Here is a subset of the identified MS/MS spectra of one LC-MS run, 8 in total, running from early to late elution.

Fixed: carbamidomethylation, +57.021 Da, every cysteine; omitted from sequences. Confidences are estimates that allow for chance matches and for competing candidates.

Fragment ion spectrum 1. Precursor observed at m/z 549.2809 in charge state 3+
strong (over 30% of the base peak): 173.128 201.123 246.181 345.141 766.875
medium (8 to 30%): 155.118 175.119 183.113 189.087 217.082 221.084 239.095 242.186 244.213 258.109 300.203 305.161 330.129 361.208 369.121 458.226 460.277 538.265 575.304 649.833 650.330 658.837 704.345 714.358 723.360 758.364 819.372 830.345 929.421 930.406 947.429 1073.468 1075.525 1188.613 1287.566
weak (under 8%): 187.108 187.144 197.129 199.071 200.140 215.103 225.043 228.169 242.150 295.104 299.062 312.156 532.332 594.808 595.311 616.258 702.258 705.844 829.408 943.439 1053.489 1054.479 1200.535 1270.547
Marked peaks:
246.181	y(2)
361.208	y(3)
460.277	y(4)
575.304	y(5)
704.345	y(6)
819.372	y(7)
947.429	y(8)
1075.525	y(9)
538.265	y(9) 2+
1188.613	y(10)
594.808	y(10) 2+
658.837	y(11) 2+
723.360	y(12) 2+
766.875	y(13) 2+
201.123	b(2)
458.226	b(4)
228.169	y(2)-H2O
929.421	y(8)-H2O
930.406	y(8)-NH3
649.833	y(11)-H2O 2+
650.330	y(11)-NH3 2+
714.358	y(12)-H2O 2+
758.364	y(13)-NH3 2+
183.113	b(2)-H2O
312.156	b(3)-H2O
173.128	a(2)
187.108	int. DV-CO
189.087	int. SE-CO
199.071	int. SE-H2O
215.103	int. DV
217.082	int. SE
242.150	int. QL
242.186	int. LK
258.109	int. EQ
330.129	int. DVD
345.141	int. SEQ
595.311	y(10) 2+ isotope
Potential peptides:
* LSEQLKQDEDVDVK - 0.99

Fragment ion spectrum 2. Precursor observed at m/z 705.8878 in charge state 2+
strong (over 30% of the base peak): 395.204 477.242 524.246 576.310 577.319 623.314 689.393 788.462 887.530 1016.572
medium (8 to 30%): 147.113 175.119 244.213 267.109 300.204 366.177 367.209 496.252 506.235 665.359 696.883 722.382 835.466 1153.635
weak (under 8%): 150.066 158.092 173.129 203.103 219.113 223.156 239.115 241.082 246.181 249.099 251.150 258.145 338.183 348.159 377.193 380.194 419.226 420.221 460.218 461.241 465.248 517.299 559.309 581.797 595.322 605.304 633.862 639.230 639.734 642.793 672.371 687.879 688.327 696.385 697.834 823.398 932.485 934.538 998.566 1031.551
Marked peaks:
175.119	y(1)
420.221	y(4)
477.242	y(5)
576.310	y(6)
689.393	y(7)
788.462	y(8)
887.530	y(9)
1016.572	y(10)
1153.635	y(11)
577.319	y(11) 2+
633.862	y(12) 2+
258.145	b(3)
395.204	b(4)
524.246	b(5)
623.314	b(6)
722.382	b(7)
835.466	b(8)
934.538	b(9)
158.092	y(1)-NH3
460.218	y(5)-NH3
672.371	y(7)-NH3
998.566	y(10)-H2O
377.193	b(4)-H2O
506.235	b(5)-H2O
605.304	b(6)-H2O
367.209	a(4)
496.252	a(5)
595.322	a(6)
696.883	precursor-H2O 2+
223.156	int. IH-CO
239.115	int. HE-CO
249.099	int. HE-H2O
251.150	int. IH
267.109	int. HE
338.183	int. SIH
366.177	int. HEV
380.194	int. IHE
465.248	int. HEVV
Potential peptides:
* GSIHEVVLVGGSTR - 0.99

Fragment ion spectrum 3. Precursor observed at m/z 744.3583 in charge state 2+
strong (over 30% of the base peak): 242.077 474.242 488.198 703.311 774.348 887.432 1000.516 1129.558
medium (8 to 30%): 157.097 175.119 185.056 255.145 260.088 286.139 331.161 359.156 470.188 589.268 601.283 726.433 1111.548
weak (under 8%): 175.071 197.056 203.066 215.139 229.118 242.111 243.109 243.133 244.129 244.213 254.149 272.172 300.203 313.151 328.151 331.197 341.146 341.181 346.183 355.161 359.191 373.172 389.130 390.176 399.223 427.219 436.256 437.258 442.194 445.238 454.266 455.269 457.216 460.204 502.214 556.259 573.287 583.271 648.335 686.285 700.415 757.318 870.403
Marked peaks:
175.119	y(1)
346.183	y(3)
474.242	y(4)
589.268	y(5)
703.311	y(6)
774.348	y(7)
887.432	y(8)
1000.516	y(9)
1129.558	y(10)
203.066	b(2)
260.088	b(3)
359.156	b(4)
488.198	b(5)
601.283	b(6)
457.216	y(4)-NH3
686.285	y(6)-NH3
757.318	y(7)-NH3
870.403	y(8)-NH3
1111.548	y(10)-H2O
185.056	b(2)-H2O
242.077	b(3)-H2O
341.146	b(4)-H2O
470.188	b(5)-H2O
583.271	b(6)-H2O
175.071	a(2)
331.161	a(4)
460.204	a(5)
573.287	a(6)
157.097	int. GV
215.139	int. EI-CO
229.118	int. VE
243.133	int. EI
244.129	int. SGV
286.139	int. GVE
373.172	int. SGVE
399.223	int. GVEI
Potential peptides:
* DSGVEIIANDQGNR - 0.99

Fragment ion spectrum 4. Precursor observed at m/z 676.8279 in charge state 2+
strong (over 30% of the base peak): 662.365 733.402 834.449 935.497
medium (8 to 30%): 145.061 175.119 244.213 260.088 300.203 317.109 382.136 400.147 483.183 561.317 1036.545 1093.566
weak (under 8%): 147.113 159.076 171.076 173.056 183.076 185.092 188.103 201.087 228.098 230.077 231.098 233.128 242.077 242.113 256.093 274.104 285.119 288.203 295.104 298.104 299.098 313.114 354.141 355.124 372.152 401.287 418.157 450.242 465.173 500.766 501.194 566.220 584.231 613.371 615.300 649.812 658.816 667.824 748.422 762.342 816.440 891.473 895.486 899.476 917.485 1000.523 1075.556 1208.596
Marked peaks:
175.119	y(1)
288.203	y(2)
401.287	y(3)
561.317	y(4)
662.365	y(5)
733.402	y(6)
834.449	y(7)
935.497	y(8)
1036.545	y(9)
1093.566	y(10)
1208.596	y(11)
145.061	b(2)
260.088	b(3)
317.109	b(4)
418.157	b(5)
816.440	y(7)-H2O
917.485	y(8)-H2O
1075.556	y(10)-H2O
242.077	b(3)-H2O
299.098	b(4)-H2O
400.147	b(5)-H2O
501.194	b(6)-H2O
667.824	precursor-H2O 2+
159.076	int. GT
173.056	int. GD
230.077	int. GDG
256.093	int. DGT-H2O
274.104	int. DGT
Potential peptides:
* SGDGTTTATCLLR - 0.99

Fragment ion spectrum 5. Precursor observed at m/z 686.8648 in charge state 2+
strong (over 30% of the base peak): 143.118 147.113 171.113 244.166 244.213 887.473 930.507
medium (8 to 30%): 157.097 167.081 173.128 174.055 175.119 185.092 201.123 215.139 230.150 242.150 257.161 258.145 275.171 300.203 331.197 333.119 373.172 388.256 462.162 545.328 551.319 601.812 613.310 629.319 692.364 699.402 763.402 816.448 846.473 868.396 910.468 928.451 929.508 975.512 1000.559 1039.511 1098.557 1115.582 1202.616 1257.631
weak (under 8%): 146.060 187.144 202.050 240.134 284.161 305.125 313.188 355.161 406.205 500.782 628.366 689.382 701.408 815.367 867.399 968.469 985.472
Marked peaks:
147.113	y(1)
275.171	y(2)
388.256	y(3)
551.319	y(4)
887.473	y(7)
1000.559	y(8)
500.782	y(8) 2+
1115.582	y(9)
1202.616	y(10)
601.812	y(10) 2+
171.113	b(2)
258.145	b(3)
373.172	b(4)
985.472	b(9)
1098.557	b(10)
257.161	y(2)-H2O
240.134	b(3)-H2O
355.161	b(4)-H2O
143.118	a(2)
230.150	a(3)
313.188	int. IAQ
Potential peptides:
* GISDIAQHYLQK - 0.99

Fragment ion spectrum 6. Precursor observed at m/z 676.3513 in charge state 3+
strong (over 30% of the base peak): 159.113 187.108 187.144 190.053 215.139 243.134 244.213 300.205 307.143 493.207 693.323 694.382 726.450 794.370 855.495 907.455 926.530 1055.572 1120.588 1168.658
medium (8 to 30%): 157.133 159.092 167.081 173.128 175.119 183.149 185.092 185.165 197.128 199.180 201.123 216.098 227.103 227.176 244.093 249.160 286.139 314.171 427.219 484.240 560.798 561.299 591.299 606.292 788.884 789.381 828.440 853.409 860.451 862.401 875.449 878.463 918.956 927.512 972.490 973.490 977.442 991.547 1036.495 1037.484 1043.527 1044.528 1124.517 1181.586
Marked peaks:
307.143	y(2)
493.207	y(4)
606.292	y(5)
693.323	y(6)
794.370	y(7)
907.455	y(8)
1036.495	y(9)
484.240	b(4)
694.382	b(6)
878.463	b(8)
991.547	b(9)
1120.588	b(10)
560.798	b(10) 2+
860.451	b(8)-H2O
427.219	int. PSLE
561.299	b(10) 2+ isotope
Potential peptides:
* KPEEPLPSLEITSLGECK - 0.99

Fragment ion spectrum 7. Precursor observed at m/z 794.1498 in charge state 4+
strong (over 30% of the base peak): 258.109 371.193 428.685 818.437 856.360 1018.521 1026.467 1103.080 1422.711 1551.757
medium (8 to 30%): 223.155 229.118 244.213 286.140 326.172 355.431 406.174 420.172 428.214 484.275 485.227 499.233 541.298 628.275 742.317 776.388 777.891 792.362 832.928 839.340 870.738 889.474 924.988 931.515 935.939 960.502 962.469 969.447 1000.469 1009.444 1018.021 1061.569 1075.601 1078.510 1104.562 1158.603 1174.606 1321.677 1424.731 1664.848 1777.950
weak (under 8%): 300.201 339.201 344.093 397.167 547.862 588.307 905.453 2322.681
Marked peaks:
818.437	y(7)
931.515	y(8)
1174.606	y(10)
1321.677	y(11)
1422.711	y(12)
1551.757	y(13)
776.388	y(13) 2+
1664.848	y(14)
832.928	y(14) 2+
1777.950	y(15)
889.474	y(15) 2+
924.988	y(16) 2+
960.502	y(17) 2+
1018.021	y(18) 2+
1103.080	y(20) 2+
499.233	b(4)
628.275	b(5)
742.317	b(6)
856.360	b(7)
428.685	b(7) 2+
969.447	b(8)
485.227	b(8) 2+
1026.467	b(9)
792.362	b(7)-CH4SO
839.340	b(7)-NH3
420.172	b(7)-NH3 2+
905.453	b(8)-CH4SO
962.469	b(9)-CH4SO
1009.444	b(9)-NH3
223.155	a(2)
229.118	int. ID
258.109	int. DAA
286.140	int. GID
371.193	int. IDAA
1018.521	y(18) 2+ isotope
Potential peptides:
* HLM[Oxidation]TENNLGIDAALIETFNELSNEVNKK - 0.99

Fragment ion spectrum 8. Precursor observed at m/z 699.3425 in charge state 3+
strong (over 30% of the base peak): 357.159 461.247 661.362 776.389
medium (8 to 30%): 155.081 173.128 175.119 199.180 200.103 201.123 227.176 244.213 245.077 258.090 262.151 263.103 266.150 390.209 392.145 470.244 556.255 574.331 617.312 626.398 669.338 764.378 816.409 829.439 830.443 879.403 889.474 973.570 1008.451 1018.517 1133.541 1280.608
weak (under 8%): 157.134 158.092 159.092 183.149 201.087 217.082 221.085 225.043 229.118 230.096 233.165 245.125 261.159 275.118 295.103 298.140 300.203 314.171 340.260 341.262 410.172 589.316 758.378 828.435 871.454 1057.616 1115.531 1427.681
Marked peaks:
175.119	y(1)
262.151	y(2)
390.209	y(3)
461.247	y(4)
574.331	y(5)
661.362	y(6)
776.389	y(7)
889.474	y(8)
1018.517	y(9)
1133.541	y(10)
1280.608	y(11)
1427.681	y(12)
200.103	b(3)
556.255	b(6)
669.338	b(7)
816.409	b(8)
158.092	y(1)-NH3
245.125	y(2)-NH3
758.378	y(7)-H2O
1115.531	y(10)-H2O
173.128	int. SI-CO
201.123	int. SI
217.082	int. DE-CO
229.118	int. LD
230.096	int. PC-CO
233.165	int. LF-CO
245.077	int. DE
258.090	int. PC
261.159	int. LF
263.103	int. FD
357.159	int. PCV
392.145	int. FDE
410.172	int. FFD
470.244	int. PCVL
617.312	int. PCVLF
764.378	int. PCVLFF
Potential peptides:
* GAAPCVLFFDELDSIAQSR - 0.99

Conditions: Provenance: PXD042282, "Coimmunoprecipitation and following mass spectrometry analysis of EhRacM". Species of origin: Entamoeba histolytica HM-1:IMSS. DSP crosslinking, anti-HA agarose immunoprecipitation, HA-peptide elution; SP3 cleanup, reduction/alkylation, on-bead trypsin digestion; nanoLC C18 reverse-phase, Orbitrap Fusion Lumos DDA with HCD; Mascot/Scaffold search. Sample details: strain: HM-1:IMSS; material: trophozoites; genotype: empty vector (pEhEx-HA mock); treatment: DSP crosslinking; medium: BIS medium; extract: anti-HA co-immunoprecipitation eluate. Digest: trypsin. Instrument: Orbitrap Fusion Lumos.